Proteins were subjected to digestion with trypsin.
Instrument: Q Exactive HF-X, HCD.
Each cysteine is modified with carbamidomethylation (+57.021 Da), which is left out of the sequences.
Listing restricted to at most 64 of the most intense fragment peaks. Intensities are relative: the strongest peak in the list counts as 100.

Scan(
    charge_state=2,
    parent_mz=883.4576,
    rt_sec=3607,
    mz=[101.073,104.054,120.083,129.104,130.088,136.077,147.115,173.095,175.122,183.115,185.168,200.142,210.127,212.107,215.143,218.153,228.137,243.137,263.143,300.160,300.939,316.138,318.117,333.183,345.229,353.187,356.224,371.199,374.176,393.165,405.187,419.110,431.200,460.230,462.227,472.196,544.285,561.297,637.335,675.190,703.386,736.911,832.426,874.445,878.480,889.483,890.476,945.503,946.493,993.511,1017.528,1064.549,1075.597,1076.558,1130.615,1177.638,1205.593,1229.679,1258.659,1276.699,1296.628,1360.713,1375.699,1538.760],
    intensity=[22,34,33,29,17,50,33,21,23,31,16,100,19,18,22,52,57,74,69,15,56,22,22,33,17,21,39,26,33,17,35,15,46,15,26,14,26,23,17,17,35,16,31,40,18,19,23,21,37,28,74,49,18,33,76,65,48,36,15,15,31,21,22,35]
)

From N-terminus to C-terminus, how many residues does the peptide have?
17 amino acid residues.

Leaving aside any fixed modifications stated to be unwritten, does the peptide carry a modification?
No.

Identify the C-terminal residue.
Lysine, K.

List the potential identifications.
TAMGEVLADIQNGTFAK (near certain)

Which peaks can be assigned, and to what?
Q immonium: 101.073
M immonium: 104.054
F immonium: 120.083
y1-H2O: 129.104
y1-NH3: 130.088
y1: 147.115
b2: 173.095
y2-H2O: 200.142
y2: 218.153
int(LAD): 300.160
int(MGE): 318.117
b5-H2O: 472.196
y6: 637.335
y13^2: 703.386
prec-H2O^2: 874.445
y8: 878.480
y9: 993.511
y10: 1064.549
y11: 1177.638
y12: 1276.699

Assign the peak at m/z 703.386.
m/z 703.386, ion y13^2, the last 13 residues (EVLADIQNGTFAK), charge 2+.